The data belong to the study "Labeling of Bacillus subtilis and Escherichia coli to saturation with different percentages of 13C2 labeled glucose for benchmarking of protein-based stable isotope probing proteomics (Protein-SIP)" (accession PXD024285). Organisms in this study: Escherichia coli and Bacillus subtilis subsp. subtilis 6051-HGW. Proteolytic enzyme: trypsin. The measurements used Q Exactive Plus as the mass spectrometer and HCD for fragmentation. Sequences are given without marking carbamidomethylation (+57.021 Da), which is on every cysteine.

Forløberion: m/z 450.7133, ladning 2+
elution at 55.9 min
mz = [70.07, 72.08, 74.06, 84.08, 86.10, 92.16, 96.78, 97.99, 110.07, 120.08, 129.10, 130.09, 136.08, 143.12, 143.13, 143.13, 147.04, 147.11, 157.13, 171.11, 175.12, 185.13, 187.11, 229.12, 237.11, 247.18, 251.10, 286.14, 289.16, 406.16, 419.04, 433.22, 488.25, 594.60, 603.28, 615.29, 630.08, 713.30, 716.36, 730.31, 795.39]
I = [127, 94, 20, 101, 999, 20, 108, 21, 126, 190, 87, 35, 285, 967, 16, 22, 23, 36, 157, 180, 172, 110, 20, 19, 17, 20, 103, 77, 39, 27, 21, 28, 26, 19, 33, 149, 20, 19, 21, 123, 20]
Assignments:
175.12 → y1
289.16 → y2
615.29 → y4
730.31 → y5
171.11 → b2
286.14 → b3
713.30 → y5-NH3
143.12 → a2
229.12 → internal LD
86.10 → imm L/I
136.08 → imm Y
Hits:
- GLDYYNR | high, 90%
PTMs: none | Molecular formula: C40H57N11O13 | Calculated monoisotopic mass: 899.4137 Da | Matched intensity: 64% | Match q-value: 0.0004 | Taxon: Escherichia coli | Precursor neutral mass: 899.412 Da | Order not fixed by the main ion series: G1-L2